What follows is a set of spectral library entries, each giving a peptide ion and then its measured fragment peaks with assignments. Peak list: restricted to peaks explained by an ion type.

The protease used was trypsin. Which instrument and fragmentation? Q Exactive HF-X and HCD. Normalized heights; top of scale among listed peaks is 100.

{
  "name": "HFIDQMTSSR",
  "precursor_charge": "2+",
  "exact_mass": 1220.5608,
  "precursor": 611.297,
  "productMz": [110.073, 112.089, 120.083, 158.094, 175.122, 201.126, 229.121, 257.143, 285.138, 349.189, 380.213, 398.225, 450.236, 513.253, 581.281, 602.291, 692.317, 709.339, 824.367, 937.454, 1084.524],
  "rel": [100, 8, 6, 3, 13, 6, 4, 63, 82, 4, 17, 8, 7, 8, 8, 14, 3, 29, 36, 86, 53],
  "ann": ["imm. H", "imm. R-17", "imm. F", "y1-17", "y1", "internal ID-28", "internal ID", "a2", "b2", "y3", "b3-18", "b3", "y4", "b4", "y5", "prec-18(2+)", "y6-17", "y6", "y7", "y8", "y9"]
}
Est. probability: 0.99

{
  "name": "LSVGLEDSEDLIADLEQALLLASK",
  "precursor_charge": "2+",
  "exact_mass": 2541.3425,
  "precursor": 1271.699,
  "productMz": [129.104, 147.115, 171.115, 201.126, 234.148, 244.132, 282.185, 300.160, 305.186, 329.222, 339.207, 357.218, 399.231, 415.188, 418.271, 442.307, 452.292, 470.304, 531.357, 581.337, 599.347, 644.443, 696.366, 714.375, 715.486, 801.413, 843.542, 912.440, 930.449, 1027.471, 1045.481, 1085.677, 1140.555, 1158.564, 1200.698, 1384.822, 1497.910, 1612.936, 1741.985, 1829.029, 1944.052],
  "rel": [11, 14, 12, 12, 44, 12, 14, 12, 100, 15, 27, 41, 8, 15, 97, 27, 16, 18, 71, 15, 14, 38, 8, 20, 31, 9, 27, 10, 10, 23, 37, 30, 26, 26, 63, 68, 22, 26, 10, 10, 10],
  "ann": ["y1-18", "y1", "internal GL", "b2", "y2", "internal SVG", "b3-18", "internal GLE", "y3", "a4", "b4-18", "b4", "internal VGLE", "internal GLED", "y4", "a5", "b5-18", "b5", "y5", "b6-18", "b6", "y6", "b7-18", "b7", "y7", "b8", "y8", "b9-18", "b9", "b10-18", "b10", "y10", "b11-18", "b11", "y11", "y13", "y14", "y15", "y16", "y17", "y18"]
}
Est. probability: 0.99